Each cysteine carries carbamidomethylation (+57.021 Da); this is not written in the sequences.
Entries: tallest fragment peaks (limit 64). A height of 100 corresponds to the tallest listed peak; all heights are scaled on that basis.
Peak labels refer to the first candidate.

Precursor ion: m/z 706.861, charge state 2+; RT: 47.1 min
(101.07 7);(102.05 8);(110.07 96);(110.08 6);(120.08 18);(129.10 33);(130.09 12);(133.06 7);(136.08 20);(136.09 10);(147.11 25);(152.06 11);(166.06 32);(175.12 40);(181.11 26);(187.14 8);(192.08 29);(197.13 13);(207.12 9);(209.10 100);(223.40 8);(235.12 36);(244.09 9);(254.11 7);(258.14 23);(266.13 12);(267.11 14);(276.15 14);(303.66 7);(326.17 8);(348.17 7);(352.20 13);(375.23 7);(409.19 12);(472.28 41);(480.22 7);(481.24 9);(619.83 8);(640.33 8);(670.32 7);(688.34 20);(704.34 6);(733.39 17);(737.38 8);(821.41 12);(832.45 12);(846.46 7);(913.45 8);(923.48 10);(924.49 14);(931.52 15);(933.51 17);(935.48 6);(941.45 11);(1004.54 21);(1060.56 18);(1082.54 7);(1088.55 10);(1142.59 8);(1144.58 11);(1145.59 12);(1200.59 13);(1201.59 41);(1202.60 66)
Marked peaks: imm(E) (102.05), imm(H) (110.07), imm(F) (120.08), y1-H2O (129.10), y1-NH3 (130.09), y1 (147.11), b3-H2O (254.11), y2-H2O (258.14), y2 (276.15), int PVE (326.17), y3 (375.23), b4 (409.19), y4 (472.28), b5 (480.22), y12^2+ (619.83), y7 (733.39), y8 (846.46), a10 (913.45), y9 (933.51), b10 (941.45), y10 (1004.54)
Best candidate: SSPHASLGGFPVEK
Conf.: high
Molecular formula: C63H97N17O20 | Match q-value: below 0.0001 | Protein's organism: Homo sapiens | Stretches of unproven order: P3-H4, G8-F10

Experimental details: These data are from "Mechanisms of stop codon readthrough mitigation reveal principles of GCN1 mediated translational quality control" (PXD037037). Organisms in this study: Caenorhabditis elegans and Homo sapiens. Proteins were proteolysed with trypsin. Peptides were fragmented with HCD and the spectra were recorded on Q Exactive HF.